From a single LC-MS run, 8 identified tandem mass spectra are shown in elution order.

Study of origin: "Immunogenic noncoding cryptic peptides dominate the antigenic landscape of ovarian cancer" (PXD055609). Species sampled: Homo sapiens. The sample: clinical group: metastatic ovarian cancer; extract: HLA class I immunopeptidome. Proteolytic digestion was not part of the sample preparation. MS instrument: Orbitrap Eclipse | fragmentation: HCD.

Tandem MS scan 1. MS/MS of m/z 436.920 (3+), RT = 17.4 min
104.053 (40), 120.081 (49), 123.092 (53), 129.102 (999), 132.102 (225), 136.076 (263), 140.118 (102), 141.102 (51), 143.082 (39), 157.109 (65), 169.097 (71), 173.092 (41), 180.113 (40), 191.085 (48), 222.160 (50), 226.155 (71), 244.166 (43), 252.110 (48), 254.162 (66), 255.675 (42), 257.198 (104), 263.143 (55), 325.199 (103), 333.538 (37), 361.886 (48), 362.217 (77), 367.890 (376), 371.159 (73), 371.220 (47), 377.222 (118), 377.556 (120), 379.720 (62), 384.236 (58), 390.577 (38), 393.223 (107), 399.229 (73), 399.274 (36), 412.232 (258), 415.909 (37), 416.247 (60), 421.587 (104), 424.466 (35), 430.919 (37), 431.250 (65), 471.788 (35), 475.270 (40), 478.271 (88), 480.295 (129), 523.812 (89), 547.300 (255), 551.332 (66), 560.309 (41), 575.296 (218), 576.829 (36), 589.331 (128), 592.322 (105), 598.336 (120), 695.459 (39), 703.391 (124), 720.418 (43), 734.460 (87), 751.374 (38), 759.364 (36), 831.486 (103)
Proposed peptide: RPASYKKKSML (confidence 99%)
Molecular formula: C58H101N17O15S
Calculated monoisotopic mass: 1307.7384 Da
Order taken from the database: none
Peaks accounted for:
104.053 40 Imm-M
120.081 49 ?
123.092 53 ?
129.102 999 ?
132.102 225 y1
136.076 263 Imm-Y
140.118 102 ?
141.102 51 ?
143.082 39 ?
157.109 65 ?
169.097 71 ?
173.092 41 ?
180.113 40 ?
191.085 48 ?
222.160 50 ?
226.155 71 ?
244.166 43 ?
252.110 48 ?
254.162 66 b2
255.675 42 ?
257.198 104 ?
263.143 55 y2
325.199 103 b3
333.538 37 ?
361.886 48 ?
362.217 77 ?
367.890 376 ?
371.159 73 ?
371.220 47 ?
377.222 118 ?
377.556 120 ?
379.720 62 ?
384.236 58 a4
390.577 38 ?
393.223 107 ?
399.229 73 ?
399.274 36 ?
412.232 258 b4
415.909 37 ?
416.247 60 b7^2
421.587 104 ?
424.466 35 ?
430.919 37 p-H2O^3
431.250 65 p-NH3^3
471.788 35 ?
475.270 40 internal KKSM
478.271 88 y4
480.295 129 b8^2
523.812 89 b9^2
547.300 255 a5
551.332 66 ?
560.309 41 ?
575.296 218 b5
576.829 36 y10^2
589.331 128 b10^2
592.322 105 ?
598.336 120 ?
695.459 39 ?
703.391 124 b6
720.418 43 ?
734.460 87 y6
751.374 38 ?
759.364 36 ?
831.486 103 b7

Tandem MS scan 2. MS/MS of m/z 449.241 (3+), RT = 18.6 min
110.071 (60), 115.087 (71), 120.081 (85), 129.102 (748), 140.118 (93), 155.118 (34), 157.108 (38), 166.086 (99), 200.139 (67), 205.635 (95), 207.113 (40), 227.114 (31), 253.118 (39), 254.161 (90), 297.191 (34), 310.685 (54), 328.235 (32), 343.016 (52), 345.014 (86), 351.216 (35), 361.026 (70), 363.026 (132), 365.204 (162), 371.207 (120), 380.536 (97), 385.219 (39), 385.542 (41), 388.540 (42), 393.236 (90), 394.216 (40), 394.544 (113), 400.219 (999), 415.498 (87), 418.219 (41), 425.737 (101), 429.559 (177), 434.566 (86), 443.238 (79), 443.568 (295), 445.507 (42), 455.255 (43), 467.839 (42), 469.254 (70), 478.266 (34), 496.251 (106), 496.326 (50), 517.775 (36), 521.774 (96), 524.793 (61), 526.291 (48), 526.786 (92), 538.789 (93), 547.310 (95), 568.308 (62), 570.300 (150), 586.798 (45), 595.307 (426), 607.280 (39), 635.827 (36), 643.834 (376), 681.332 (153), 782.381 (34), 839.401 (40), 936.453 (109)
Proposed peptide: RPRPGTGQSRSF (confidence 99%)
Molecular formula: C56H92N22O17
Calculated monoisotopic mass: 1344.7011 Da
Order taken from the database: G7-Q8
Peaks accounted for:
110.071 60 ?
115.087 71 ?
120.081 85 Imm-F
129.102 748 ?
140.118 93 ?
155.118 34 ?
157.108 38 ?
166.086 99 y1
200.139 67 ?
205.635 95 b3^2
207.113 40 ?
227.114 31 ?
253.118 39 y2
254.161 90 b2
297.191 34 ?
310.685 54 ?
328.235 32 ?
343.016 52 ?
345.014 86 ?
351.216 35 internal PRP
361.026 70 ?
363.026 132 ?
365.204 162 ?
371.207 120 ?
380.536 97 ?
385.219 39 ?
385.542 41 ?
388.540 42 ?
393.236 90 b3-NH3
394.216 40 ?
394.544 113 ?
400.219 999 ?
415.498 87 ?
418.219 41 ?
425.737 101 b8^2
429.559 177 ?
434.566 86 ?
443.238 79 p-H2O^3
443.568 295 p-NH3^3
445.507 42 ?
455.255 43 ?
467.839 42 ?
469.254 70 b9^2
478.266 34 ?
496.251 106 y4
496.326 50 ?
517.775 36 ?
521.774 96 ?
524.793 61 ?
526.291 48 ?
526.786 92 ?
538.789 93 b10-NH3^2
547.310 95 ?
568.308 62 ?
570.300 150 ?
586.798 45 y11-NH3^2
595.307 426 y11^2
607.280 39 y5-NH3
635.827 36 ?
643.834 376 ?
681.332 153 y6
782.381 34 y7
839.401 40 y8
936.453 109 y9

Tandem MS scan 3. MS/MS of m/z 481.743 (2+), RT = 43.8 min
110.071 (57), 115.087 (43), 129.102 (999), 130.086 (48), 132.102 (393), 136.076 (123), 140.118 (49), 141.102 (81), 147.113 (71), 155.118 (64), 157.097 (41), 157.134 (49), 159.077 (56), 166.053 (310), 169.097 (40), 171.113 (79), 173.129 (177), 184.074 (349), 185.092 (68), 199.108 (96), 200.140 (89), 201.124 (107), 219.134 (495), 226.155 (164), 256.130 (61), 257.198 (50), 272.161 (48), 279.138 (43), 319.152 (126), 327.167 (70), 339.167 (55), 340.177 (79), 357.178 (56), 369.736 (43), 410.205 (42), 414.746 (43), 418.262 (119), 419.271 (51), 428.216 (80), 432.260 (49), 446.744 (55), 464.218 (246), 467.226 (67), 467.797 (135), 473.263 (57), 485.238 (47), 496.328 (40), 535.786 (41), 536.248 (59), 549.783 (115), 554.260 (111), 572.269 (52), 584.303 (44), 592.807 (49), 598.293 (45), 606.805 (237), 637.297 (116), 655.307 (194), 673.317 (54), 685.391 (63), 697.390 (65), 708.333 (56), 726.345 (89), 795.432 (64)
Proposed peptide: TPSAAGSTASL (confidence 99%)
Molecular formula: C39H67N11O17
Calculated monoisotopic mass: 961.4716 Da
Order taken from the database: T1-P2, S3-A4
Peaks accounted for:
110.071 57 ?
115.087 43 ?
129.102 999 ?
130.086 48 ?
132.102 393 y1
136.076 123 ?
140.118 49 ?
141.102 81 ?
147.113 71 ?
155.118 64 ?
157.097 41 ?
157.134 49 ?
159.077 56 ?
166.053 310 ?
169.097 40 ?
171.113 79 a2
173.129 177 ?
184.074 349 ?
185.092 68 ?
199.108 96 b2
200.140 89 ?
201.124 107 y2-H2O
219.134 495 y2
226.155 164 ?
256.130 61 internal PSA
257.198 50 ?
272.161 48 y3-H2O
279.138 43 ?
319.152 126 ?
327.167 70 internal PSAA
339.167 55 b4-H2O
340.177 79 ?
357.178 56 b4
369.736 43 ?
410.205 42 b5-H2O
414.746 43 ?
418.262 119 ?
419.271 51 ?
428.216 80 b5
432.260 49 ?
446.744 55 ?
464.218 246 ?
467.226 67 b6-H2O
467.797 135 ?
473.263 57 ?
485.238 47 b6
496.328 40 ?
535.786 41 ?
536.248 59 ?
549.783 115 ?
554.260 111 b7-H2O
572.269 52 b7
584.303 44 ?
592.807 49 ?
598.293 45 ?
606.805 237 ?
637.297 116 ?
655.307 194 b8-H2O
673.317 54 b8
685.391 63 ?
697.390 65 ?
708.333 56 ?
726.345 89 b9-H2O
795.432 64 ?

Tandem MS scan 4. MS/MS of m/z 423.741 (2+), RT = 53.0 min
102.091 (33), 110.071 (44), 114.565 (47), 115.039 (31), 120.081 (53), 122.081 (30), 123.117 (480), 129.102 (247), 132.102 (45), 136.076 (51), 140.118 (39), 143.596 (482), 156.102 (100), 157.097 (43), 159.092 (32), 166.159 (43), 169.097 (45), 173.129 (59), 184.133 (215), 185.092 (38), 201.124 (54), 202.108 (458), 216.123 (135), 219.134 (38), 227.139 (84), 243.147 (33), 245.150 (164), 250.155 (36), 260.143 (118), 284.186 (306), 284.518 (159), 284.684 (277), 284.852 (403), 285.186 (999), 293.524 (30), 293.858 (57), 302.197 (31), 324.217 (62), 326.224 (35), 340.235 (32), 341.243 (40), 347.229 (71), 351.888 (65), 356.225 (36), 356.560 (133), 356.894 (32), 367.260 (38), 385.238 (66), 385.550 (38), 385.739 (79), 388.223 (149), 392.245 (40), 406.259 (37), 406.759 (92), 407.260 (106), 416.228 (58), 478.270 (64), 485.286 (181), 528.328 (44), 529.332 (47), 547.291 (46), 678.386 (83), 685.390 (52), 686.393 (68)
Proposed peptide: APSIMKSL (confidence 90%)
Molecular formula: C37H67N9O11S
Calculated monoisotopic mass: 845.4681 Da
Order taken from the database: S3-I4
Peaks accounted for:
102.091 33 ?
110.071 44 ?
114.565 47 ?
115.039 31 ?
120.081 53 ?
122.081 30 ?
123.117 480 ?
129.102 247 ?
132.102 45 y1
136.076 51 ?
140.118 39 ?
143.596 482 ?
156.102 100 ?
157.097 43 ?
159.092 32 ?
166.159 43 ?
169.097 45 b2
173.129 59 ?
184.133 215 ?
185.092 38 ?
201.124 54 y2-H2O
202.108 458 ?
216.123 135 ?
219.134 38 y2
227.139 84 ?
243.147 33 ?
245.150 164 ?
250.155 36 ?
260.143 118 ?
284.186 306 ?
284.518 159 ?
284.684 277 ?
284.852 403 ?
285.186 999 ?
293.524 30 ?
293.858 57 ?
302.197 31 ?
324.217 62 ?
326.224 35 ?
340.235 32 ?
341.243 40 ?
347.229 71 y3
351.888 65 ?
356.225 36 ?
356.560 133 ?
356.894 32 ?
367.260 38 ?
385.238 66 ?
385.550 38 ?
385.739 79 ?
388.223 149 y7^2
392.245 40 ?
406.259 37 ?
406.759 92 ?
407.260 106 ?
416.228 58 ?
478.270 64 y4
485.286 181 ?
528.328 44 ?
529.332 47 ?
547.291 46 ?
678.386 83 y6
685.390 52 ?
686.393 68 ?

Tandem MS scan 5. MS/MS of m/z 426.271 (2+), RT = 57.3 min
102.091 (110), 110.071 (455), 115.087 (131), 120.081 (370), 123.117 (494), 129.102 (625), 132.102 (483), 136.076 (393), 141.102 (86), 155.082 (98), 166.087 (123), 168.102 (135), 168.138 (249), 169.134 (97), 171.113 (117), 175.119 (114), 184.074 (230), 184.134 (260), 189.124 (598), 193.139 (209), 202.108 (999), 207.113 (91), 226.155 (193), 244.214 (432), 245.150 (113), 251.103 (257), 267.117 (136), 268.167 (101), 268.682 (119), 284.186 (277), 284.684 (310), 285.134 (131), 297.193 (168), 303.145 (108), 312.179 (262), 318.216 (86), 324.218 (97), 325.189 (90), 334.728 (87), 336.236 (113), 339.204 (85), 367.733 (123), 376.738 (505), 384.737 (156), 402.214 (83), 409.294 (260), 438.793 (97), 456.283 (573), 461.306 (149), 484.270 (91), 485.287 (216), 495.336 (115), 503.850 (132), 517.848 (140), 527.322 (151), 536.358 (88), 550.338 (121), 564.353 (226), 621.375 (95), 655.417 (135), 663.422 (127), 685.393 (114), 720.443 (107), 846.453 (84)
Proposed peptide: VPKAPGLGL (confidence 99%)
Molecular formula: C40H70N10O10
Calculated monoisotopic mass: 850.5276 Da
Order taken from the database: P5-G6
Peaks accounted for:
102.091 110 ?
110.071 455 ?
115.087 131 ?
120.081 370 ?
123.117 494 ?
129.102 625 ?
132.102 483 y1
136.076 393 ?
141.102 86 ?
155.082 98 ?
166.087 123 ?
168.102 135 ?
168.138 249 ?
169.134 97 a2
171.113 117 y2-H2O
175.119 114 ?
184.074 230 ?
184.134 260 ?
189.124 598 y2
193.139 209 ?
202.108 999 ?
207.113 91 ?
226.155 193 ?
244.214 432 ?
245.150 113 ?
251.103 257 ?
267.117 136 ?
268.167 101 internal PGL
268.682 119 ?
284.186 277 ?
284.684 310 ?
285.134 131 ?
297.193 168 internal PKA
303.145 108 ?
312.179 262 ?
318.216 86 ?
324.218 97 ?
325.189 90 internal PGLG
334.728 87 ?
336.236 113 ?
339.204 85 internal APGL
367.733 123 ?
376.738 505 y8^2
384.737 156 ?
402.214 83 ?
409.294 260 ?
438.793 97 ?
456.283 573 y5
461.306 149 ?
484.270 91 ?
485.287 216 ?
495.336 115 ?
503.850 132 ?
517.848 140 ?
527.322 151 y6
536.358 88 ?
550.338 121 b6
564.353 226 internal PKAPGL
621.375 95 ?
655.417 135 y7
663.422 127 b7
685.393 114 ?
720.443 107 b8
846.453 84 ?

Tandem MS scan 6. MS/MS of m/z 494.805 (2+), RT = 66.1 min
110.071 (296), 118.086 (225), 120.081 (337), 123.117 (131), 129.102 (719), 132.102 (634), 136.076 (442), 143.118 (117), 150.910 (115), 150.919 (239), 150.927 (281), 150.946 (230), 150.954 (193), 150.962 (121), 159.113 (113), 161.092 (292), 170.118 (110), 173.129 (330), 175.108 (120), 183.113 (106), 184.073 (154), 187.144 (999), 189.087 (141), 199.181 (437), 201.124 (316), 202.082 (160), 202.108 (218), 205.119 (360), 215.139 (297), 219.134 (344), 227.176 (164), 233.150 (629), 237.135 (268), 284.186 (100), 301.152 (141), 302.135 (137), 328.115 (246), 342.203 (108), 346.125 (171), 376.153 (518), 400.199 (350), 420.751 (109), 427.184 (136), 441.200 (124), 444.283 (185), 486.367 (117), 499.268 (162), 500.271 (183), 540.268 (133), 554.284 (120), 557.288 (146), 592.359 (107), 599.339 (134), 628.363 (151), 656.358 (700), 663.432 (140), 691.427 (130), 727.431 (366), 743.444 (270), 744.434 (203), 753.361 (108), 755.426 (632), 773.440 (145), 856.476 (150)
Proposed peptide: TSNTVKLLL (confidence 90%)
Molecular formula: C44H81N11O14
Calculated monoisotopic mass: 987.5964 Da
Order taken from the database: N3-V5, K6-L7
Peaks accounted for:
110.071 296 ?
118.086 225 ?
120.081 337 ?
123.117 131 ?
129.102 719 ?
132.102 634 y1
136.076 442 ?
143.118 117 ?
150.910 115 ?
150.919 239 ?
150.927 281 ?
150.946 230 ?
150.954 193 ?
150.962 121 ?
159.113 113 ?
161.092 292 a2
170.118 110 ?
173.129 330 ?
175.108 120 ?
183.113 106 ?
184.073 154 ?
187.144 999 ?
189.087 141 b2
199.181 437 ?
201.124 316 ?
202.082 160 ?
202.108 218 ?
205.119 360 ?
215.139 297 ?
219.134 344 ?
227.176 164 y2-H2O
233.150 629 ?
237.135 268 ?
284.186 100 ?
301.152 141 ?
302.135 137 ?
328.115 246 ?
342.203 108 ?
346.125 171 ?
376.153 518 ?
400.199 350 ?
420.751 109 b8-NH3^2
427.184 136 ?
441.200 124 ?
444.283 185 y8^2
486.367 117 y4
499.268 162 ?
500.271 183 ?
540.268 133 ?
554.284 120 ?
557.288 146 ?
592.359 107 ?
599.339 134 ?
628.363 151 ?
656.358 700 ?
663.432 140 ?
691.427 130 ?
727.431 366 ?
743.444 270 ?
744.434 203 b7
753.361 108 ?
755.426 632 ?
773.440 145 ?
856.476 150 ?

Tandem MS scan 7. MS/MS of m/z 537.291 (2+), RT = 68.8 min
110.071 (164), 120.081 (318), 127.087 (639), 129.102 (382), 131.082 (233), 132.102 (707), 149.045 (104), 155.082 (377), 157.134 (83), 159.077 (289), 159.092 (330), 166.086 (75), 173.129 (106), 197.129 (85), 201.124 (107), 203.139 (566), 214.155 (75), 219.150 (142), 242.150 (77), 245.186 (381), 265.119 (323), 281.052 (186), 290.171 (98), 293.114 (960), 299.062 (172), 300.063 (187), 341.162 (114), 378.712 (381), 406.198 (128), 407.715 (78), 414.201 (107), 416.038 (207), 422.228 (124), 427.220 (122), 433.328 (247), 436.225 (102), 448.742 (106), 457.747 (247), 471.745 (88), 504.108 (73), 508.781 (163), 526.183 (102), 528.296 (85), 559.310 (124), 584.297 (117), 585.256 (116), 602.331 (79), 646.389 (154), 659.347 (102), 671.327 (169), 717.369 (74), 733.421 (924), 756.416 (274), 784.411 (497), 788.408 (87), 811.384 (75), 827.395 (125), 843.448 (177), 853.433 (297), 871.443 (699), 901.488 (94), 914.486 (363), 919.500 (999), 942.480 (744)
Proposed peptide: GPWSRSLSAL (confidence 99%)
Molecular formula: C48H76N14O14
Calculated monoisotopic mass: 1072.5665 Da
Order taken from the database: none
Peaks accounted for:
110.071 164 ?
120.081 318 ?
127.087 639 a2
129.102 382 ?
131.082 233 internal SA-CO
132.102 707 y1
149.045 104 ?
155.082 377 b2
157.134 83 ?
159.077 289 internal SA
159.092 330 Imm-W
166.086 75 ?
173.129 106 internal SL-CO
197.129 85 ?
201.124 107 internal SL
203.139 566 y2
214.155 75 ?
219.150 142 ?
242.150 77 ?
245.186 381 ?
265.119 323 ?
281.052 186 ?
290.171 98 y3
293.114 960 ?
299.062 172 ?
300.063 187 ?
341.162 114 b3
378.712 381 ?
406.198 128 ?
407.715 78 ?
414.201 107 ?
416.038 207 ?
422.228 124 ?
427.220 122 b8-H2O^2
433.328 247 ?
436.225 102 b8^2
448.742 106 ?
457.747 247 ?
471.745 88 b9^2
504.108 73 ?
508.781 163 y9^2
526.183 102 ?
528.296 85 ?
559.310 124 ?
584.297 117 b5
585.256 116 ?
602.331 79 ?
646.389 154 y6
659.347 102 ?
671.327 169 b6
717.369 74 ?
733.421 924 y7
756.416 274 a7
784.411 497 b7
788.408 87 ?
811.384 75 ?
827.395 125 ?
843.448 177 a8
853.433 297 b8-H2O
871.443 699 b8
901.488 94 y8-H2O
914.486 363 a9
919.500 999 y8
942.480 744 b9

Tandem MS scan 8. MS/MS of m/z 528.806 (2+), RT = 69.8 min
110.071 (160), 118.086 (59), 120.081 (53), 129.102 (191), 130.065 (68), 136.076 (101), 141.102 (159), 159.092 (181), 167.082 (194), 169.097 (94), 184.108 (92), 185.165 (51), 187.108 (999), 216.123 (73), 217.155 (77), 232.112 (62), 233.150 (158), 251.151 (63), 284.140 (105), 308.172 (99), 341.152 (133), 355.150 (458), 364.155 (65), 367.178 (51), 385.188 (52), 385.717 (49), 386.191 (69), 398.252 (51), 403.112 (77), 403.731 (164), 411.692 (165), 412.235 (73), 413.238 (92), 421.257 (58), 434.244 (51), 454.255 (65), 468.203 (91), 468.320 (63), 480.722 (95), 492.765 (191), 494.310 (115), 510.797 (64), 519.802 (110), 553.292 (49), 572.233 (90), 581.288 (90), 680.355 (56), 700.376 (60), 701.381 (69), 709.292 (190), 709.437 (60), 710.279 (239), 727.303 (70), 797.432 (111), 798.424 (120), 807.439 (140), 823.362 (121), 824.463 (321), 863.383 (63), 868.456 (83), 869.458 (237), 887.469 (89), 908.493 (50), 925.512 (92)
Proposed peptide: QLRLPTDTL (confidence 95%)
Molecular formula: C46H81N13O15
Calculated monoisotopic mass: 1055.5975 Da
Order taken from the database: Q1-R3, L4-T6
Peaks accounted for:
110.071 160 ?
118.086 59 ?
120.081 53 ?
129.102 191 ?
130.065 68 ?
136.076 101 ?
141.102 159 ?
159.092 181 ?
167.082 194 ?
169.097 94 ?
184.108 92 ?
185.165 51 ?
187.108 999 ?
216.123 73 ?
217.155 77 ?
232.112 62 ?
233.150 158 y2
251.151 63 ?
284.140 105 ?
308.172 99 ?
341.152 133 ?
355.150 458 ?
364.155 65 ?
367.178 51 ?
385.188 52 ?
385.717 49 ?
386.191 69 ?
398.252 51 b3
403.112 77 ?
403.731 164 b7-H2O^2
411.692 165 ?
412.235 73 ?
413.238 92 ?
421.257 58 ?
434.244 51 ?
454.255 65 b8-H2O^2
468.203 91 ?
468.320 63 ?
480.722 95 ?
492.765 191 ?
494.310 115 b4-NH3
510.797 64 ?
519.802 110 p-H2O^2
553.292 49 ?
572.233 90 ?
581.288 90 ?
680.355 56 ?
700.376 60 ?
701.381 69 ?
709.292 190 ?
709.437 60 b6
710.279 239 ?
727.303 70 ?
797.432 111 ?
798.424 120 ?
807.439 140 b7-NH3
823.362 121 ?
824.463 321 b7
863.383 63 ?
868.456 83 ?
869.458 237 ?
887.469 89 ?
908.493 50 b8-NH3
925.512 92 b8